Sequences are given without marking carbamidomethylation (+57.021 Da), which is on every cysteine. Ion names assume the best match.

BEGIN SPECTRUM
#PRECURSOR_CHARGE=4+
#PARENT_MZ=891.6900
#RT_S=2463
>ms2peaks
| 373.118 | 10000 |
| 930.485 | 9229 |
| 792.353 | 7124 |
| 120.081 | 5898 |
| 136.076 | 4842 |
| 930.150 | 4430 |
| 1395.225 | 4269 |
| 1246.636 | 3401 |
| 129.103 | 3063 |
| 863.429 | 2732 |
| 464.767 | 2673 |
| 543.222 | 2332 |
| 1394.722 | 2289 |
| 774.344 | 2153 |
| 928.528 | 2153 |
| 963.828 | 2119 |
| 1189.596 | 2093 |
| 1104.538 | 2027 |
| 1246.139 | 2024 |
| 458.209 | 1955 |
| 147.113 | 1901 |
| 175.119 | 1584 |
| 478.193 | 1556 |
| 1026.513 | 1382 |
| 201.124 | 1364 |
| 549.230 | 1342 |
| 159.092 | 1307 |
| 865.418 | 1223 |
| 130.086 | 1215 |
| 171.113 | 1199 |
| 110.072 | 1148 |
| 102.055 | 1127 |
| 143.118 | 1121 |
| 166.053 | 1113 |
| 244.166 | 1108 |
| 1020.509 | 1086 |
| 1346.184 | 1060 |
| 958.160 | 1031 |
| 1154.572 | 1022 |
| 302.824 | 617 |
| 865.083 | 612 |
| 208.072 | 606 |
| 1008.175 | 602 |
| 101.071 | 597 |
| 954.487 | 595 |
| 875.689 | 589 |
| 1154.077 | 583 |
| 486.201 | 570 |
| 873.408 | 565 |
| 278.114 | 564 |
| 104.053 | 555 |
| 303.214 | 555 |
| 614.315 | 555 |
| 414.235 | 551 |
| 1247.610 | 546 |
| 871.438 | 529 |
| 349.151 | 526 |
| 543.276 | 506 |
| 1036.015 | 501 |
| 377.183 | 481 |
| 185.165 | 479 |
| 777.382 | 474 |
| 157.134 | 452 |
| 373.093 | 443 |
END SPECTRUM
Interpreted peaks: 175.12 = y1; 303.21 = y2; 954.49 = y15²⁺; 1036.02 = y16²⁺; 1104.54 = y17²⁺; 1154.08 = y18²⁺; 1189.60 = y19²⁺; 1246.14 = y20²⁺; 1346.18 = y22²⁺; 1394.72 = y23²⁺; 930.15 = y23³⁺; 963.83 = y24³⁺; 1026.51 = y26³⁺; 873.41 = b8; 101.07 = a1; 102.06 = Imm-E; 104.05 = Imm-M; 110.07 = Imm-H; 120.08 = Imm-F; 136.08 = Imm-Y; 159.09 = Imm-W; 930.49 = y23³⁺ 13C; 1154.57 = y18²⁺ 13C; 1246.64 = y20²⁺ 13C; 1395.23 = y23²⁺ 13C
Sequences that fit:
* QNMIGMTPTVIAVHYLDETEQWEKFGLEKR (high)
Mods: none
Chemical formula: C159H247N41O48S2
Monoisotopic mass: 3562.7589 Da
Error: -7.8 ppm
Share of listed intensity explained: 48%
Protein match: Complement C3 (C3, P01024)
Species: Homo sapiens
Observed mass: 3562.731 Da

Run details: This one is from Homo sapiens. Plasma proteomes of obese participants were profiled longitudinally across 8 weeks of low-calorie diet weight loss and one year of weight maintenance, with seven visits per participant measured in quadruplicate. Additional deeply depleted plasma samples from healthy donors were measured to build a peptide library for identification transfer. The sample: material: blood plasma; clinical group: obesity; extract: undepleted plasma digest. Method used for fragmentation: HCD.